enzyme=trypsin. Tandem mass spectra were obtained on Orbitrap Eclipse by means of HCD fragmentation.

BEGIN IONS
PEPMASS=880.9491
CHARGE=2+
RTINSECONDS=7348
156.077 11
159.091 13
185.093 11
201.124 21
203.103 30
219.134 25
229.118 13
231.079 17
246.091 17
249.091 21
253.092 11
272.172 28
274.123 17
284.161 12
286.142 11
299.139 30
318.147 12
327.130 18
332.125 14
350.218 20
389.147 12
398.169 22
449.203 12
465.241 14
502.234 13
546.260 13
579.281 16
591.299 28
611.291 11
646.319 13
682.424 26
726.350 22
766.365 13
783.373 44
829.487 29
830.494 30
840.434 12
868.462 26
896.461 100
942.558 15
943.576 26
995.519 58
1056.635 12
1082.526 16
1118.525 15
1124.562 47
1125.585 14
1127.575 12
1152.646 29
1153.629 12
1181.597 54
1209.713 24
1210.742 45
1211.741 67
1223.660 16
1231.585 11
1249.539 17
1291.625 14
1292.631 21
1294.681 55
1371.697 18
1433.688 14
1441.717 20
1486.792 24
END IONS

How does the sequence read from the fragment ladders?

The precursor, m/z 880.9491 with charge state 2+, has neutral mass 1759.884 Da.

b series (read from the N-terminus; start 1.007, a proton):
b(n) 350.218: +349.211 = residues left unassigned
b(n) 465.241: +115.023 = D
b(n) 579.281: +114.040 = N
b(n) 726.350: +147.069 = F
b(n) 783.373: +57.023 = G
b(n) 896.461: +113.088 = L/I
b(n) 995.519: +99.058 = V
b(n) 1124.562: +129.043 = E
b(n) 1181.597: +57.035 = G
b(n) 1294.681: +113.084 = L/I
b(n) 1441.717: +147.036 = M(+15.99)
Remainder from the last b ion to MH+ minus water: 301.16 = residues left unassigned

These steps get as far as <349.211>DNFGLVEGLM(+15.99)<301.16>, leaving the gaps open. L = Leu or Ile.

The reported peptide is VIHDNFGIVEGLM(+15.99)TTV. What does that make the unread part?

VIH weighs 349.211, for the gap of 349.211.
TTV weighs 301.164, for the gap of 301.16.
The whole peptide comes to 1759.881 Da, against 1759.884 measured.

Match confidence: firm
Explained peaks:
y2-H2O	201.124
y2	219.134
int(VEG)	286.142
int(GLM(+15.99))	318.147
b3	350.218
y4-H2O	449.203
b4	465.241
b5	579.281
b11++	591.299
b6	726.350
y7	766.365
b7	783.373
a8	868.462
b8	896.461
b9	995.519
b10	1124.562
b11	1181.597
b12	1294.681
b13	1441.717